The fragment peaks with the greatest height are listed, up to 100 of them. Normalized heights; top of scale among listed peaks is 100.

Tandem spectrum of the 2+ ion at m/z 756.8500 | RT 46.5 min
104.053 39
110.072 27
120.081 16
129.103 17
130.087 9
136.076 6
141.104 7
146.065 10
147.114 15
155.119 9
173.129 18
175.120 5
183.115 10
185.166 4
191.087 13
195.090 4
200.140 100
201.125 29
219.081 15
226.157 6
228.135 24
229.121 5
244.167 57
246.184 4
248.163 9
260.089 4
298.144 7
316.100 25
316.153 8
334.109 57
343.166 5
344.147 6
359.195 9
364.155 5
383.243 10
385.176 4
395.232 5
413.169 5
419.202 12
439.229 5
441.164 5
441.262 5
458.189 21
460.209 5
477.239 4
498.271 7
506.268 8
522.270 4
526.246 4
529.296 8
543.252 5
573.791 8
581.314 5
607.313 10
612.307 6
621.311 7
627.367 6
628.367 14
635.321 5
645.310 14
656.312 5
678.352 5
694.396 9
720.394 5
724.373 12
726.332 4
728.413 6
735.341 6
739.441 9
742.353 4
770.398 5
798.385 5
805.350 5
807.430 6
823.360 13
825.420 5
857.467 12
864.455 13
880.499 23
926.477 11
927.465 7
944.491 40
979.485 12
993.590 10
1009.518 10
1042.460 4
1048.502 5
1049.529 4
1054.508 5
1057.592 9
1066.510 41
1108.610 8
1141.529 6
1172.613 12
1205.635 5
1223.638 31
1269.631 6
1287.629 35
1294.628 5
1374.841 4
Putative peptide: MSDISDGSLTFDPK 99%
Modified residues: none
Formula: C64H101N15O25S
Calculated mass: 1511.6814 Da
Precursor mass error: +2.7 ppm
Share of listed intensity explained: 34%
Source protein: Small ribosomal subunit protein uS4m (NAM9, P27929)
Location: 362-375
Taxon: Saccharomyces cerevisiae
Observed mass: 1511.685 Da
Assignments:
104.05: imm M
120.08: imm F
129.10: y1-18
130.09: y1-17
147.11: y1
191.09: a2
219.08: b2
226.16: y2-18
244.17: y2
260.09: internal SDG
298.14: internal SDI-18
316.10: b3-18
316.15: internal SDI
334.11: b3
359.20: y3
364.16: internal TFD
477.24: internal LTFD
506.27: y4
607.31: y5
720.39: y6
807.43: y7
864.46: y8
979.49: y9
1048.50: y10-18
1066.51: y10
1294.63: y12

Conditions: Taxon: Saccharomyces cerevisiae. Recorded for this sample: material: mitochondria; genotype: fmp40 deletion; method: Orbitrap Exploris 480, DDA positive mode. Digested with trypsin. Fragmented using HCD.